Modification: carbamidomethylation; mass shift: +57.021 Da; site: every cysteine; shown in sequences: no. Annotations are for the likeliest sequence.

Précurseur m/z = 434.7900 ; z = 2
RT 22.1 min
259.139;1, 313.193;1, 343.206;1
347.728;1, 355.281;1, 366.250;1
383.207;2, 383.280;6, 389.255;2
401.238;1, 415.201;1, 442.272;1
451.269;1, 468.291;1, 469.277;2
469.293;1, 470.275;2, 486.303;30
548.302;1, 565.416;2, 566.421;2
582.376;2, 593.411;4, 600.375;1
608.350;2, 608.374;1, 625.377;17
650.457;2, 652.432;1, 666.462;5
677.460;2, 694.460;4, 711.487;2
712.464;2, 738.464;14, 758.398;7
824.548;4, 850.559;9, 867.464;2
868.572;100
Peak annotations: 389.255 = y3, 486.303 = y4, 383.280 = b3, 593.411 = b5, 694.460 = b6, 347.728 = b6++, 259.139 = y2-NH3, 468.291 = y4-H2O, 469.277 = y4-NH3, 625.377 = y5-NH3, 313.193 = y5-NH3++, 738.464 = y6-NH3, 366.250 = b3-NH3, 355.281 = a3, 565.416 = a5, 666.462 = a6, 868.572 = prec
Proposed sequence: LLRPLTR 0.95
Molecular formula: C39H73N13O9 | Theoretical neutral mass: 867.5654 Da | Mass error: +0.0 ppm | Share of listed intensity explained: 79% | Cleavages seen: 4 of 6 | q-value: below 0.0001 | Measured neutral mass: 867.565 Da

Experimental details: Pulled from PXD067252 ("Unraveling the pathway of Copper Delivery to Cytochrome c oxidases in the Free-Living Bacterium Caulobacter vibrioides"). The sample derives from Caulobacter vibrioides NA1000. Recorded for this sample: strain: NA1000; material: whole cells. Digestion of the proteins employed trypsin. Source instrument: timsTOF Pro.